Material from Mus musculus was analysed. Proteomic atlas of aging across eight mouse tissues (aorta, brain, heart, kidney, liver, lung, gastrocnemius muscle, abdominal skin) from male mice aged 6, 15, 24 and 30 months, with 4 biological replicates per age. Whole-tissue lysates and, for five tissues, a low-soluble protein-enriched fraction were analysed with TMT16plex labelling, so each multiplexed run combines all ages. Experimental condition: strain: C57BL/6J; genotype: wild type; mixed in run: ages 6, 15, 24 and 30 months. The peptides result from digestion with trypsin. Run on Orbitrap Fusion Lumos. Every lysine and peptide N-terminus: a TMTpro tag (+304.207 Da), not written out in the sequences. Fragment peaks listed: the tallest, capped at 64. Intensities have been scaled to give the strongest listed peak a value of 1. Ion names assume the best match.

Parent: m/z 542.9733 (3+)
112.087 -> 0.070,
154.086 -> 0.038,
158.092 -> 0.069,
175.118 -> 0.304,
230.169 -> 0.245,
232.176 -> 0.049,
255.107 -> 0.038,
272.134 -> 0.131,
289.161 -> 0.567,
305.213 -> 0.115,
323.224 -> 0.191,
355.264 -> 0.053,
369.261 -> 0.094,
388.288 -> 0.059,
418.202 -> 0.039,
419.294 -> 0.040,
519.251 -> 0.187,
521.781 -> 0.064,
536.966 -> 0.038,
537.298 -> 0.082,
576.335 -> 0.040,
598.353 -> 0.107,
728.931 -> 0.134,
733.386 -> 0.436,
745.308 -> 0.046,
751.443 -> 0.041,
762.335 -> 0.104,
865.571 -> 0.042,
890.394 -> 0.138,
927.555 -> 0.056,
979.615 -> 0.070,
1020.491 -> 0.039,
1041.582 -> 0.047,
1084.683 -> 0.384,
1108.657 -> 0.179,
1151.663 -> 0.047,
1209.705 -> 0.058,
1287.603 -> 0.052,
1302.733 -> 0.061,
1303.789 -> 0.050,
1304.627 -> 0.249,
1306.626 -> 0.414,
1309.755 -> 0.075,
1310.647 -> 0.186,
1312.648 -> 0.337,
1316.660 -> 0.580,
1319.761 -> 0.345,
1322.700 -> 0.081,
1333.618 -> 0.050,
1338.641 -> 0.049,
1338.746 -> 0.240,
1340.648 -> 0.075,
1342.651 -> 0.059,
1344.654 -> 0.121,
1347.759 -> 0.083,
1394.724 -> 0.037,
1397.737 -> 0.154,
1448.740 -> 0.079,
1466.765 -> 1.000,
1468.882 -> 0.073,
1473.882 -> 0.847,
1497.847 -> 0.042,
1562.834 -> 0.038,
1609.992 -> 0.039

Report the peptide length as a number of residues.
The peptide has 8 residues.

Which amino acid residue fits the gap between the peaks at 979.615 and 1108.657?
Measured gap 129.042 versus residue mass 129.043: a match to glutamate (E).

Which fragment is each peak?
289.16 is y2, 175.12 is y1, 1338.75 is b6, 519.25 is y4, 1108.66 is b4, 890.39 is y7, 272.13 is y2-17, 305.21 is whole tag, 762.34 is y6, 369.26 is b1^2, 537.30 is precursor-17^3, 112.09 is immonium R-17, 979.62 is b3, 158.09 is y1-17, 1209.71 is b5, 745.31 is y6-17, 865.57 is b2, 418.20 is y3, 536.97 is precursor-18^3

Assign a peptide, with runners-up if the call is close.
KQNETENR (confidence 0.99)

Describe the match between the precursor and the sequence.
The calculated value is m/z 542.9734, and the resulting error is -0.1 ppm.

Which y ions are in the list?
y1, y2, y3, y4, y6 and y7.

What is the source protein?
Inositol 1,4,5-trisphosphate-gated calcium channel ITPR1 (Itpr1, P11881), residues 101 to 108.